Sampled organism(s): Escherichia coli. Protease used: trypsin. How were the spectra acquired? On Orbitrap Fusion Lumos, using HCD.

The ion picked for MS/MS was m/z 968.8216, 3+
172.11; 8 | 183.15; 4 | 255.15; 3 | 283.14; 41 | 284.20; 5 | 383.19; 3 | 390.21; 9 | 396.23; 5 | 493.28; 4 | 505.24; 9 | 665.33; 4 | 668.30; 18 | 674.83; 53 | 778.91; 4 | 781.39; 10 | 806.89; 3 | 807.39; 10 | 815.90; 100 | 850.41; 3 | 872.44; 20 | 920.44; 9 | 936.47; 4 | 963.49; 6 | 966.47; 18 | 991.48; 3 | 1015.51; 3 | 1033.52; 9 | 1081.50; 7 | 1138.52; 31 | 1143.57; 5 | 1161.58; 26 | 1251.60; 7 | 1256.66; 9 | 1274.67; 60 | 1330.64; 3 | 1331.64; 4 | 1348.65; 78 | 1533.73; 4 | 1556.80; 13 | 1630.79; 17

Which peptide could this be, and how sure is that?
{"VALFSTGDELQLPGQPLGDGQIYDTNR": 0.99}

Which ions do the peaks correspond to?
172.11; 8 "n/a" | 183.15; 4 "n/a" | 255.15; 3 "n/a" | 283.14; 41 "internal PGQ" | 284.20; 5 "b(3)" | 383.19; 3 "internal PLGD" | 390.21; 9 "y(3)" | 396.23; 5 "internal QLPG" | 493.28; 4 "internal PGQPL" | 505.24; 9 "y(4)" | 665.33; 4 "n/a" | 668.30; 18 "y(5)" | 674.83; 53 "y(12)++" | 778.91; 4 "n/a" | 781.39; 10 "y(6)" | 806.89; 3 "y(15)-H2O++" | 807.39; 10 "y(15)-NH3++" | 815.90; 100 "y(15)++" | 850.41; 3 "n/a" | 872.44; 20 "y(16)++" | 920.44; 9 "b(9)" | 936.47; 4 "y(17)++" | 963.49; 6 "n/a" | 966.47; 18 "y(8)" | 991.48; 3 "n/a" | 1015.51; 3 "b(10)-H2O" | 1033.52; 9 "b(10)" | 1081.50; 7 "y(9)" | 1138.52; 31 "y(10)" | 1143.57; 5 "n/a" | 1161.58; 26 "b(11)" | 1251.60; 7 "y(11)" | 1256.66; 9 "b(12)-H2O" | 1274.67; 60 "b(12)" | 1330.64; 3 "y(12)-H2O" | 1331.64; 4 "y(12)-NH3" | 1348.65; 78 "y(12)" | 1533.73; 4 "y(14)" | 1556.80; 13 "b(15)" | 1630.79; 17 "y(15)"

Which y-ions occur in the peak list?
y3, y4, y5, y6, y8, y9, y10, y11, y12, y14, y15, y16 and y17.

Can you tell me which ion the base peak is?
mz=815.90; ion=y(15)++; description=the last 15 residues (PGQPLGDGQIYDTNR), charge 2+